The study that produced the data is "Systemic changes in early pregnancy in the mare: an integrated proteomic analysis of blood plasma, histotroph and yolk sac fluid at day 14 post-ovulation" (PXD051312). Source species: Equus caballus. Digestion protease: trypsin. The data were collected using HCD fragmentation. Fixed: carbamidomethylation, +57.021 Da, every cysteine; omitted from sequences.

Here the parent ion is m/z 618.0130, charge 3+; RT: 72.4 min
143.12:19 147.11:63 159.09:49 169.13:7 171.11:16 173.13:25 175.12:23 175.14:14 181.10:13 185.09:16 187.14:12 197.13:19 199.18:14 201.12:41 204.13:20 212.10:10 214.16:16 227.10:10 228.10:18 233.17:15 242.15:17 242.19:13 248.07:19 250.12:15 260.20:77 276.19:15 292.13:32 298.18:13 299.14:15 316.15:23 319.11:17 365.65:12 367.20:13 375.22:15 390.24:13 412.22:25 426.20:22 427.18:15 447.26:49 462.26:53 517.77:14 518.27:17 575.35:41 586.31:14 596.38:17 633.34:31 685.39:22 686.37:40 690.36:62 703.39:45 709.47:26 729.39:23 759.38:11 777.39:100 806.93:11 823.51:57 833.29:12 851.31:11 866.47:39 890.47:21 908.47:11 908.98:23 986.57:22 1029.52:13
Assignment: LGIKPSINYYQISDIK
Estimated confidence: near certain
Mods: none
Monoisotopic mass: 1851.0142 Da
Error: +1.6 ppm
Share of listed intensity explained: 41%
Bonds covered: 11 of 15
Protein match: Ribonuclease T2 (RNASET2, F6XNT7)
Protein positions: 112-127
Taxon: Equus caballus
Neutral mass: 1851.017 Da
Assigned peaks:
147.11 → y1
260.20 → y2
375.22 → y3
462.26 → y4
575.35 → y5
703.39 → y6
866.47 → y7
1029.52 → y8
171.11 → b2
596.38 → b6
709.47 → b7
823.51 → b8
986.57 → b9
242.19 → y2-H2O
685.39 → y6-H2O
686.37 → y6-NH3
143.12 → a2
298.18 → int. PSI
316.15 → int. ISD
412.22 → int. PSIN